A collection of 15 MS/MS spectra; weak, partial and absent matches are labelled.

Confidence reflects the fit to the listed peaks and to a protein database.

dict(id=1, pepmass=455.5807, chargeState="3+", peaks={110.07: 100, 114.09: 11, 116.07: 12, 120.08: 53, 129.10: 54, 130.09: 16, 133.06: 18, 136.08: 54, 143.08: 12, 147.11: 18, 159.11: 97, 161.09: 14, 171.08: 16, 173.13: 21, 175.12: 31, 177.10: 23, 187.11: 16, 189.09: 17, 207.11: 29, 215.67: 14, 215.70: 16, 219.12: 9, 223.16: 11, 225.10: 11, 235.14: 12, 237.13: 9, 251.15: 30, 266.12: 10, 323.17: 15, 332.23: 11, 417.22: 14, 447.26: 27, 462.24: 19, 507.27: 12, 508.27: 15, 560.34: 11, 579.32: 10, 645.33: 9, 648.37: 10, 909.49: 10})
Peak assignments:
147.11 y1 +K
332.23 y3 +GK
447.26 y4 +N[Deamidated]
560.34 y5 +I
187.11 b2 +SV
129.10 y1-H2O
130.09 y1-NH3
159.11 a2
Sequences that fit: {"SVSTSTEIIN[Deamidated]GKK": "90%"}
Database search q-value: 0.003; Neutral mass: 1363.720 Da

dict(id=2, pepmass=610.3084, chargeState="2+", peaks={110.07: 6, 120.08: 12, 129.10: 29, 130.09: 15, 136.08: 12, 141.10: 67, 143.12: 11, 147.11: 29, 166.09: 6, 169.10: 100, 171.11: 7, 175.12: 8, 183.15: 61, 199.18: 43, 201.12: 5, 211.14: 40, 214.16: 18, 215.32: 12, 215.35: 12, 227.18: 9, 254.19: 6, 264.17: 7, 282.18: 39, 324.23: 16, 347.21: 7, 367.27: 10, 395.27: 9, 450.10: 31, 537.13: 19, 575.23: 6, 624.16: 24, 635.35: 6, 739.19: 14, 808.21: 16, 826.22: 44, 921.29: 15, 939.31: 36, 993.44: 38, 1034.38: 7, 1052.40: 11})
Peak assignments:
175.12 y1 +R
347.21 y3 +TA
993.44 y10
227.18 b2 +II
199.18 a2
Sequences that fit: {"IIGSGCNLDTAR": "35%"}
Neutral mass: 1218.602 Da

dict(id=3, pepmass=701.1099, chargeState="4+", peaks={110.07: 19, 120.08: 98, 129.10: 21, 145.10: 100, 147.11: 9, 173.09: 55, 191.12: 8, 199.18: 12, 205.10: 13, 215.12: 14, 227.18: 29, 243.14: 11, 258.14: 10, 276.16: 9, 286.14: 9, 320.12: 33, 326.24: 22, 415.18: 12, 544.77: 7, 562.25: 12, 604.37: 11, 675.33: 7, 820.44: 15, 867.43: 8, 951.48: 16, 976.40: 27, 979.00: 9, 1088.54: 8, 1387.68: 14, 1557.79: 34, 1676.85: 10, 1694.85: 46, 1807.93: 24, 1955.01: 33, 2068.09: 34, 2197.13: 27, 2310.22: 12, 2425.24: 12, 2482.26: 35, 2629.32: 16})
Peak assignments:
147.11 y1 +K
276.16 y2 +E
604.37 y5 +SLK
820.44 y7 +TD
951.48 y8 +M
1088.54 y9 +H
544.77 y9^2
1387.68 y12 +GLE
1557.79 y14 +GL
1694.85 y15 +H
1807.93 y16 +L
1955.01 y17 +F
2068.09 y18 +I
2197.13 y19 +E
2310.22 y20 +L
2425.24 y21 +D
2482.26 y22 +G
2629.32 y23 +F
173.09 b2 +TA
129.10 y1-H2O
258.14 y2-H2O
1676.85 y15-H2O
145.10 a2
205.10 int. FG
286.14 int. GDL
320.12 int. FGD
415.18 int. GDLE
110.07 imm H
120.08 imm F
Sequences that fit: {"TAFGDLEIFLHGLGLEHMTDSLKEK": "99%"}
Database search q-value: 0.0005; Neutral mass: 2800.410 Da

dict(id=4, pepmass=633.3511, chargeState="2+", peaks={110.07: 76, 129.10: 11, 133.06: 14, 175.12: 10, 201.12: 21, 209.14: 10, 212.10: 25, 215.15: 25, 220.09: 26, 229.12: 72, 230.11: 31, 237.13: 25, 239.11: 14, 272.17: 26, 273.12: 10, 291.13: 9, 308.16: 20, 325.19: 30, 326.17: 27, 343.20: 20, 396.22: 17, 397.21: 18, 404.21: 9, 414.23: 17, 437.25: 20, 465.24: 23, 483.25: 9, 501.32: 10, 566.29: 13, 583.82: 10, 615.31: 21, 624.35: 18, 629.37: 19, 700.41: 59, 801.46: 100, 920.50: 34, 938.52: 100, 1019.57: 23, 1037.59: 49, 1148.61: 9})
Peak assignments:
175.12 y1 +R
272.17 y2 +P
629.37 y5 +QTK
700.41 y6 +A
801.46 y7 +T
938.52 y8 +H
1037.59 y9 +V
583.82 y10^2 +E
229.12 b2 +VE
465.24 b4 +VH
566.29 b5 +T
920.50 y8-H2O
1019.57 y9-H2O
1148.61 y10-H2O
201.12 a2
437.25 a4
624.35 prec-H2O^2
209.14 int. VH-CO
212.10 int. QT-H2O
230.11 int. QT
237.13 int. VH
239.11 int. HT
110.07 imm H
Sequences that fit: {"VEVHTAQTKPR": "99%"}
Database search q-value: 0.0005; Neutral mass: 1264.688 Da

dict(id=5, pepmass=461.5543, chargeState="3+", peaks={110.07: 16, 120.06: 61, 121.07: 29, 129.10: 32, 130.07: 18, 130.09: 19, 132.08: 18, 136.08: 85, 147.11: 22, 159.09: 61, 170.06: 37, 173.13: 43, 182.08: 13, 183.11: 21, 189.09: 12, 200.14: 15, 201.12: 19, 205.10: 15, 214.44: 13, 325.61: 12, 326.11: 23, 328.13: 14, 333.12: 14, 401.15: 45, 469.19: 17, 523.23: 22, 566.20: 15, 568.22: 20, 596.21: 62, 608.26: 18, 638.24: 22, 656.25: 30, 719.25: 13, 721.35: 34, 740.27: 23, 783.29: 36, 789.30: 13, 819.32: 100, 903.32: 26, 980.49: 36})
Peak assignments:
147.11 y1 +K
980.49 y8
469.19 b8^2
129.10 y1-H2O
130.09 y1-NH3
110.07 imm H
159.09 imm W
Sequences that fit: {"WSEPGHQDLWK": "75%"}
Neutral mass: 1381.641 Da

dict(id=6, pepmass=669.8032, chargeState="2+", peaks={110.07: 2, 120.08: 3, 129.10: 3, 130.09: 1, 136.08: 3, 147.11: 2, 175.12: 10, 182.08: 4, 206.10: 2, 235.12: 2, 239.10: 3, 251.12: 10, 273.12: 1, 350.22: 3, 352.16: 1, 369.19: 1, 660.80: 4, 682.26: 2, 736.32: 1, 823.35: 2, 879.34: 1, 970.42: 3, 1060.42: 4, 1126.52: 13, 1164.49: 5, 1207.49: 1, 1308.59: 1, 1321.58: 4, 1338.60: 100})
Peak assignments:
175.12 y1 +R
736.32 y8
823.35 y9 +S
970.42 y10 +F
1126.52 y11 +R
369.19 b3 +PDR
1164.49 b12
273.12 y2-NH3
352.16 b3-NH3
660.80 prec-H2O^2
1338.60 prec
120.08 imm F
Sequences that fit: {"PDRFSGSSSGADR": "90%"}
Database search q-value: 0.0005; Neutral mass: 1337.592 Da

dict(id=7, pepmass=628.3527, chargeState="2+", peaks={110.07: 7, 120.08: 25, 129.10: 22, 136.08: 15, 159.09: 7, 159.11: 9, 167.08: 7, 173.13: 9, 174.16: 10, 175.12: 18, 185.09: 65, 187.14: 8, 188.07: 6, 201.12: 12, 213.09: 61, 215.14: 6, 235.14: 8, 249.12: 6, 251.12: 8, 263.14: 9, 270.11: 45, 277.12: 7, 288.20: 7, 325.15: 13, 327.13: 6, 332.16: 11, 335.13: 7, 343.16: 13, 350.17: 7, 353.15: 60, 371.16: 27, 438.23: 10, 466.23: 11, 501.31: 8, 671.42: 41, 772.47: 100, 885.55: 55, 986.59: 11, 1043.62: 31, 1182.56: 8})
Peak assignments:
175.12 y1 +R
288.20 y2 +L
501.31 y4 +NV
671.42 y6 +GL
772.47 y7 +T
885.55 y8 +I
986.59 y9 +T
1043.62 y10 +G
213.09 b2 +[Delta:H(2)C(2)]-DA
270.11 b3 +G
371.16 b4 +T
353.15 b4-H2O
466.23 b5-H2O
185.09 a2
343.16 a4
187.14 int. TI-CO
215.14 int. TI
Sequences that fit: {"[Delta:H(2)C(2)]-DAGTITGLNVLR": "85%"}
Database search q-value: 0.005; Neutral mass: 1254.691 Da

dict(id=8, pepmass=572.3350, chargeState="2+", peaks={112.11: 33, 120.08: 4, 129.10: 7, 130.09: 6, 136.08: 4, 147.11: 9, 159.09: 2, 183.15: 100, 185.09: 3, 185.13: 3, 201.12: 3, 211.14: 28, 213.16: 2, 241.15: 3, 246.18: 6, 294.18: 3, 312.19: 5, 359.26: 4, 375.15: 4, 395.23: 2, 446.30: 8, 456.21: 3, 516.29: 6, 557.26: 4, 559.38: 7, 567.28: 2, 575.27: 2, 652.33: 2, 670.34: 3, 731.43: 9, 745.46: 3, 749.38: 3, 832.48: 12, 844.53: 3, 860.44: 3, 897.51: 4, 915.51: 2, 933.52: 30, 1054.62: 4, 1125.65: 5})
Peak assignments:
147.11 y1 +K
246.18 y2 +V
359.26 y3 +L
446.30 y4 +S
559.38 y5 +I
731.43 y7 +GD
832.48 y8 +T
933.52 y9 +T
211.14 b2 +[Delta:H(2)C(2)]-AL
312.19 b3 +T
129.10 y1-H2O
130.09 y1-NH3
915.51 y9-H2O
294.18 b3-H2O
395.23 b4-H2O
567.28 b6-H2O
183.15 a2
201.12 int. IS
213.16 int. LV
375.15 int. TTGD
Sequences that fit: {"[Delta:H(2)C(2)]-ALTTGDISLVK": "75%"}
Neutral mass: 1142.655 Da

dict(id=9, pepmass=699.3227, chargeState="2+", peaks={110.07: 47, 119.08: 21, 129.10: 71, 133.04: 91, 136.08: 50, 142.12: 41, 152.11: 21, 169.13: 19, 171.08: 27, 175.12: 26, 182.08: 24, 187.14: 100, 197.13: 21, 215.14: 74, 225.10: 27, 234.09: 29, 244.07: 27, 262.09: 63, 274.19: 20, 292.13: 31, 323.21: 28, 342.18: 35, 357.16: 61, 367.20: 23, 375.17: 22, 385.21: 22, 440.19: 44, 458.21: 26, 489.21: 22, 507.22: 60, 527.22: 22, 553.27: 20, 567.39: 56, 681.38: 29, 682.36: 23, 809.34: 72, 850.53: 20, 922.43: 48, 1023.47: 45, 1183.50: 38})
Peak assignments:
182.08 y1 +Y
507.22 y4 +HST
809.34 y7 +SSQ
922.43 y8 +L
1023.47 y9 +T
1183.50 y10 +C[Carbamidomethyl]
215.14 b2 +LT
375.17 b3 +C[Carbamidomethyl]
489.21 y4-H2O
197.13 b2-H2O
357.16 b3-H2O
458.21 b4-H2O
187.14 a2
225.10 int. HS
234.09 int. TC[Carbamidomethyl]-CO
244.07 int. TC[Carbamidomethyl]-H2O
262.09 int. TC[Carbamidomethyl]
440.19 int. SSQH
110.07 imm H
133.04 imm C(cam)
136.08 imm Y
Sequences that fit: {"LTC[Carbamidomethyl]TLSSQHSTY": "99%"}
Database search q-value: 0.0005; Neutral mass: 1396.631 Da

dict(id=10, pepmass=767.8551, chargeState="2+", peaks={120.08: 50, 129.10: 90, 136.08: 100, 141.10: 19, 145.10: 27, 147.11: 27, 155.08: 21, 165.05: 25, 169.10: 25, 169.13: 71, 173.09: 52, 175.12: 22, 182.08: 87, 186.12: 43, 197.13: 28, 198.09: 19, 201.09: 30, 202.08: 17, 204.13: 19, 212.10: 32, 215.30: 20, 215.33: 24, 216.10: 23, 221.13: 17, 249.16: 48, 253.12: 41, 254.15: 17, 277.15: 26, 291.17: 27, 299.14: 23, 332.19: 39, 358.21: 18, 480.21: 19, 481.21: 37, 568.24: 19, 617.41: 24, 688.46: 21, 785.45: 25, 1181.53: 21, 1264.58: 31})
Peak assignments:
182.08 y1 +Y
253.12 y2 +A
186.12 b2 +GK
358.21 b4 +AT
169.10 b2-NH3
1264.58 b13-H2O
120.08 imm F
136.08 imm Y
Sequences that fit: {"GKATFTADTSSNTAY": "90%"}
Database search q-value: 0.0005; Neutral mass: 1533.696 Da

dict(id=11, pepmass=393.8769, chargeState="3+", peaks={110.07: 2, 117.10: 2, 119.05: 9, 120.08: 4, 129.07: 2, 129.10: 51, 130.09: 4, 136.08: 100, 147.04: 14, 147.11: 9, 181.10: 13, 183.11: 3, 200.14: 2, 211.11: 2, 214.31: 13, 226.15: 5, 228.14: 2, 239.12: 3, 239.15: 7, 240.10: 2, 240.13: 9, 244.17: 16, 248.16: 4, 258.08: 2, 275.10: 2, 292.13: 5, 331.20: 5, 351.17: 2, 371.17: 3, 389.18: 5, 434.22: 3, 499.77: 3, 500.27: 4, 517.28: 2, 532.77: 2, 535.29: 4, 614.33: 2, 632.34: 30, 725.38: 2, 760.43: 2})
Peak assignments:
147.11 y1 +K
244.17 y2 +P
331.20 y3 +S
535.29 y5 +GF
632.34 y6 +P
760.43 y7 +K
292.13 b2 +YQ
129.10 y1-H2O
130.09 y1-NH3
226.15 y2-H2O
517.28 y5-H2O
614.33 y6-H2O
499.77 y9-H2O^2
500.27 y9-NH3^2
275.10 b2-NH3
389.18 int. PGFS
120.08 imm F
136.08 imm Y
Sequences that fit: {"YQQKPGFSPK": "99%"}
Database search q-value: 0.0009; Neutral mass: 1178.609 Da

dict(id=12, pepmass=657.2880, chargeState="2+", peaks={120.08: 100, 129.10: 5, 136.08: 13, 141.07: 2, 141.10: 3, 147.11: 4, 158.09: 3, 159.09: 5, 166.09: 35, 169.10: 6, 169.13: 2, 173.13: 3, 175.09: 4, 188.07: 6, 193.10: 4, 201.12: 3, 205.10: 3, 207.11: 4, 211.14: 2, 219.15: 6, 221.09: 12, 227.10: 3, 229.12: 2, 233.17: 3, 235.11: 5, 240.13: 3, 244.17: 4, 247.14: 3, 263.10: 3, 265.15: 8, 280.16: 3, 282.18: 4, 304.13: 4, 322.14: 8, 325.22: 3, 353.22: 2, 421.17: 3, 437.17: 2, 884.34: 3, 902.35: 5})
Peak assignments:
166.09 y1 +F
265.15 y2 +V
235.11 b2 +FS
322.14 b3 +S
902.35 b9
247.14 y2-H2O
304.13 b3-H2O
884.34 b9-H2O
207.11 a2
193.10 int. GY-CO
221.09 int. GY
263.10 int. DF
421.17 int. GTDF
437.17 int. YGTD
120.08 imm F
136.08 imm Y
Sequences that fit: {"FSSSGYGTDFVF": "80%"}
Neutral mass: 1312.561 Da

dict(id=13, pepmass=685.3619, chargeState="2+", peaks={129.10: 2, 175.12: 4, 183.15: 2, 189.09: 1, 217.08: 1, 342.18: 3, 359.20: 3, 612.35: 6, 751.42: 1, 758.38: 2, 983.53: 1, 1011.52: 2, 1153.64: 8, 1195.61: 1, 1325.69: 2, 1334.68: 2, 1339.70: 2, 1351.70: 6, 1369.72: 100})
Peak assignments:
175.12 y1 +R
359.20 y3 +PS
612.35 y6 +PGV
1153.64 y11
217.08 b2 +SE
758.38 b7
1011.52 b10 +PGV
1195.61 b12 +PS
342.18 y3-NH3
751.42 y7-NH3
189.09 a2
983.53 a10
1369.72 prec
Sequences that fit: {"SEGNTLRPGVPSR": "90%"}
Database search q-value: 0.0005; Neutral mass: 1368.709 Da

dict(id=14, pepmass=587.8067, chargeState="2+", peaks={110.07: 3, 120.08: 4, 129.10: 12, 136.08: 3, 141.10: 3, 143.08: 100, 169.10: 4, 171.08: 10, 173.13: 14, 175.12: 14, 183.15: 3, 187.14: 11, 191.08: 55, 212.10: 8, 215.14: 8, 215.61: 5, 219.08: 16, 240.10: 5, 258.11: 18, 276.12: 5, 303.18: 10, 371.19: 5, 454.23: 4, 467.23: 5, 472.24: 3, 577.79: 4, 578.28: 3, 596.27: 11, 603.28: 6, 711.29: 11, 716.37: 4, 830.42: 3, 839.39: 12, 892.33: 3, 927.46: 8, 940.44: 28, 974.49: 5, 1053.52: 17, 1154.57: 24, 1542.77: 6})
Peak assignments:
175.12 y1 +R
974.49 y9
173.13 a2
Sequences that fit: {"SLDNSEGILAR": "45%"}
Neutral mass: 1173.599 Da

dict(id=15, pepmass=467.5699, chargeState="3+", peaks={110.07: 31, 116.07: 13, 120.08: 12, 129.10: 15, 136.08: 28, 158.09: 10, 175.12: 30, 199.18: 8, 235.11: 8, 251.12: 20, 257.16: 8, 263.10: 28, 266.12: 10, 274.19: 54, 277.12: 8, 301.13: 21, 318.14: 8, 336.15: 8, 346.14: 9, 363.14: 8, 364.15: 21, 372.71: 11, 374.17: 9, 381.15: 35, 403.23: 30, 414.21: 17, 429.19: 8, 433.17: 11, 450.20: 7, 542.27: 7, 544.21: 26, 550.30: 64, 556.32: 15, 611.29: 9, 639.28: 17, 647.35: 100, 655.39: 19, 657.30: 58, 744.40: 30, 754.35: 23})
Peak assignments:
175.12 y1 +R
274.19 y2 +V
403.23 y3 +E
550.30 y4 +F
647.35 y5 +P
744.40 y6 +P
372.71 y6^2
414.21 b3 +LYH
542.27 b4 +Q
657.30 b5 +D
754.35 b6 +P
158.09 y1-NH3
257.16 y2-NH3
639.28 b5-H2O
266.12 int. HQ
277.12 int. FE
301.13 int. YH
374.17 int. PFE
381.15 int. HQD
429.19 int. YHQ
544.21 int. YHQD
110.07 imm H
120.08 imm F
136.08 imm Y
Sequences that fit: {"LYHQDPPFEVR": "99%"}
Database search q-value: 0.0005; Neutral mass: 1399.688 Da

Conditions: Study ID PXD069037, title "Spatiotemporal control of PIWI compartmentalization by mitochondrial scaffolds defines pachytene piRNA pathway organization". Origin (species): Mus musculus. Proteolytic enzyme: trypsin. The mass spectrometer was Q Exactive. Note that fragments of known charge are reported as if singly charged.